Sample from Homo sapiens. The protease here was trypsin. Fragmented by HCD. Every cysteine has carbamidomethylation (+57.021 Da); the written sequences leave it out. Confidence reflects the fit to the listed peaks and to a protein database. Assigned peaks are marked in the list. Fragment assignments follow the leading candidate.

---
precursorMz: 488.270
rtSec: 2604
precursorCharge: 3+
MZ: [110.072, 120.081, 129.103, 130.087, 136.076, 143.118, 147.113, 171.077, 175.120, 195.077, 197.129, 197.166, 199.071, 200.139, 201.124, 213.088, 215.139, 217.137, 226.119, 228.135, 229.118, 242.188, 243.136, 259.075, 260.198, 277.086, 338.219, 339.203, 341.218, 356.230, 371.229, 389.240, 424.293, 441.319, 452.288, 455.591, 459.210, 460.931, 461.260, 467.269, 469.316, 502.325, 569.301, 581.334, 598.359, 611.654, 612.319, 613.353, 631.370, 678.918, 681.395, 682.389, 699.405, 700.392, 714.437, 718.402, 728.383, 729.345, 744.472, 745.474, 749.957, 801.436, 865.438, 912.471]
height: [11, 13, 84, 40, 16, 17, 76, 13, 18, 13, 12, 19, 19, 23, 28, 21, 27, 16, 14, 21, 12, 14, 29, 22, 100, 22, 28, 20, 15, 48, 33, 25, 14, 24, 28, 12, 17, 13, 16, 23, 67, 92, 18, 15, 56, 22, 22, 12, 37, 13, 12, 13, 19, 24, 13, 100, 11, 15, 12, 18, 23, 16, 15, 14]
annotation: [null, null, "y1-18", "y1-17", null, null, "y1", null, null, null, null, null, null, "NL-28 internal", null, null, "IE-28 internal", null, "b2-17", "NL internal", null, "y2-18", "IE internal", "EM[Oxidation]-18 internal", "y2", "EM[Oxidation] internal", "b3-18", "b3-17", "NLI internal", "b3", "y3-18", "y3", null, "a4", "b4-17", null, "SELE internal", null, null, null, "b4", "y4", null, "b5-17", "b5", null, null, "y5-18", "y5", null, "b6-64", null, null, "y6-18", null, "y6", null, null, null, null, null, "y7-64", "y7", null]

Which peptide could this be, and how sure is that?
* KNLIEM[Oxidation]SELEIK (confident)

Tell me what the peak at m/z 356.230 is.
The ion b3 gives the peak at m/z 356.230; it corresponds to the first 3 residues (KNL), charge 1+.

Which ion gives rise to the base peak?
mz=260.198; ion=y2; description=the last 2 residues (IK), charge 1+

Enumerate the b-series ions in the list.
b3, b4 and b5.